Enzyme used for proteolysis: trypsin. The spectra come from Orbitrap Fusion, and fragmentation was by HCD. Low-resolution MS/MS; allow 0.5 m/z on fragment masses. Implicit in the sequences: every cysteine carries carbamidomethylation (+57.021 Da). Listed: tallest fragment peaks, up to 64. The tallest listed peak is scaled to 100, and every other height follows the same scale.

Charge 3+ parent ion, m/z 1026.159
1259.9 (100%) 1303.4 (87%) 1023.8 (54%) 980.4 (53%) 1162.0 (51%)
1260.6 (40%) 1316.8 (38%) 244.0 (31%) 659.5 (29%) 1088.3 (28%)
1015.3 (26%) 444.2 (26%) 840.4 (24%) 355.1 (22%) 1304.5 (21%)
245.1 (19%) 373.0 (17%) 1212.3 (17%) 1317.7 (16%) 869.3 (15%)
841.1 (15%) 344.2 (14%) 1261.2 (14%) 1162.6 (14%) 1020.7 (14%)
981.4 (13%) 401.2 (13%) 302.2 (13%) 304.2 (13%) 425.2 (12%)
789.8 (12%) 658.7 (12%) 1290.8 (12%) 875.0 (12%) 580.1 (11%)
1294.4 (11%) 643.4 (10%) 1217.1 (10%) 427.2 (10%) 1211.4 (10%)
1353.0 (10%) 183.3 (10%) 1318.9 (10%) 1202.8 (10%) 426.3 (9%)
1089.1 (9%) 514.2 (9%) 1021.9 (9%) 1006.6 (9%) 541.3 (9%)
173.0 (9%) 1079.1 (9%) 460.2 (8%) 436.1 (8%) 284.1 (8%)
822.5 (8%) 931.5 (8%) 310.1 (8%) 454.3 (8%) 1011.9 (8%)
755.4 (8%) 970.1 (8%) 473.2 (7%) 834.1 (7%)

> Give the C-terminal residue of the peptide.
That is arginine (R).

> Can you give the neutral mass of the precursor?
First m/z − 1.00728, then × 3: 3075.455 Da.

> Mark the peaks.
y2 +ER 304.2
y11 1316.8
y13^2 +FD 789.8
y15^2 +GL 875.0
y16^2 +L 931.5
y17^2 +P 980.4
y18^2 +S 1023.8
y19^2 +E 1088.3
y20^2 +F 1162.0
y21^2 +V 1211.4
y22^2 +P 1259.9
y22^3 840.4
y23^2 +S 1303.4
y23^3 869.3
y24^2 +V 1353.0
b3 +AGD 244.0
b4 +E 373.0
b8 755.4
y19-H2O^2 1079.1
y22-H2O^3 834.1
b4-H2O 355.1
b5-H2O 454.3
a5 444.2
y11 isotope 1317.7

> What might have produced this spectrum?
AGDEVSPVFESPLGLFDPEAMGREIEER (firm, 99%)

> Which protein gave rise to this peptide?
PrkA family serine protein kinase (BK022_07615, A0A1S1P685), residues 143 to 170.

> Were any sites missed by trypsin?
1, located after R23.

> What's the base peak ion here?
You are looking at y22^2 at m/z 1259.9, which corresponds to the last 22 residues (PVFESPLGLFDPEAMGREIEER), charge 2+.

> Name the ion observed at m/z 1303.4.
m/z 1303.4 is assigned as y23^2, that is, the last 23 residues (SPVFESPLGLFDPEAMGREIEER), charge 2+.